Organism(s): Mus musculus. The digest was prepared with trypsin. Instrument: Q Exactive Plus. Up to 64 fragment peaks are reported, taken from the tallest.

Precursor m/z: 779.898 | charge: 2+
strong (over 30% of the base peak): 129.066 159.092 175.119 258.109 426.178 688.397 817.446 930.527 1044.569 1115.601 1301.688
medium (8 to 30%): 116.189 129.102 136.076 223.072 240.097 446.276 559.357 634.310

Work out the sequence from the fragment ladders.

The precursor's neutral mass is 1557.781 Da, given m/z 779.898 and charge 2+.

y series, read from the C-terminus, starting from water plus a proton (19.018):
y1 175.119: +156.101 = R
y(n) 446.276: +271.157 = a stretch of undetermined residues
y(n) 559.357: +113.081 = L/I
y(n) 688.397: +129.040 = a mass that would fit E
y(n) 817.446: +129.049 = E
y(n) 930.527: +113.081 = L/I
y(n) 1044.569: +114.042 = N
y(n) 1115.601: +71.032 = A
y(n) 1301.688: +186.087 = W
Going from the last y ion to the whole peptide (MH+): 257.10 = possibly A + W, or C(+57.02) + P, or E + Q (order not shown)

Partial sequence: [gap 257.10]WANLE[gap 129.040]L[gap 271.157]R. Read L as L or I.

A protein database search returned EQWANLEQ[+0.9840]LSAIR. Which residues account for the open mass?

257.10: EQ, 257.101 by calculation
129.040: Q[+0.9840], 129.043 by calculation
271.157: SAI, 271.153 by calculation
Calculated mass 1557.779 Da; observed 1557.781 Da.

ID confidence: confident
Fragment matches:
- 175.119: y1
- 446.276: y4
- 559.357: y5
- 688.397: y6
- 817.446: y7
- 930.527: y8
- 1044.569: y9
- 1115.601: y10
- 1301.688: y11
- 258.109: b2
- 240.097: b2-H2O
- 426.178: b3-H2O
- 159.092: Imm-W